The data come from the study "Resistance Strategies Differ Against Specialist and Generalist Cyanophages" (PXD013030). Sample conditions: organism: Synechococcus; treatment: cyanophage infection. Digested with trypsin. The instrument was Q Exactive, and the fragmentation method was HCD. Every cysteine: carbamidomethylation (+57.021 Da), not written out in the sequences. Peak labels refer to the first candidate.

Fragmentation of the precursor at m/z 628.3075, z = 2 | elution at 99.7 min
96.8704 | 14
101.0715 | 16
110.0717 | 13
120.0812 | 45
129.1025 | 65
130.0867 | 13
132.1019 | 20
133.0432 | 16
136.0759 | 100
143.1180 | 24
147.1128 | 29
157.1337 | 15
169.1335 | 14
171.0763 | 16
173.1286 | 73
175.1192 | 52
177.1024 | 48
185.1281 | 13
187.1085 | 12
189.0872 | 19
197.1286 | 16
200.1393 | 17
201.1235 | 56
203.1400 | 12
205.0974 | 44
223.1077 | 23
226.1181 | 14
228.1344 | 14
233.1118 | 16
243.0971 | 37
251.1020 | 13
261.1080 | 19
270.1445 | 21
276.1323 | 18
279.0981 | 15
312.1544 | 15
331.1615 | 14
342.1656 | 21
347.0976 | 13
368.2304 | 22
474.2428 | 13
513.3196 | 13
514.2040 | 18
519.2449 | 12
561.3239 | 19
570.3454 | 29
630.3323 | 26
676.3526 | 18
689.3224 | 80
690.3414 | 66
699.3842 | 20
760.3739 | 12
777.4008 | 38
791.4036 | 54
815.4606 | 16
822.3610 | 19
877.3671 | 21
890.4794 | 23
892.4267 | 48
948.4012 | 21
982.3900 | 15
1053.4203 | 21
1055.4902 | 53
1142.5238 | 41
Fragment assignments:
y1 +K 147.1128
y5 561.3239
y6 +D 676.3526
y7 +T 777.4008
y8 +D 892.4267
y9 +Y 1055.4902
y10 +S 1142.5238
b2 +LS 201.1235
y1-H2O 129.1025
y1-NH3 130.0867
y7-NH3 760.3739
y9-H2O²⁺ 519.2449
a2 173.1286
immonium Y 136.0759
Sequences that fit:
1. LSYDTDATIEK | almost certain, 99%
Modifications: none | Formula: C54H86N12O22 | Precursor error: +2.0 ppm | Order not fixed by the main ion series: A7-E10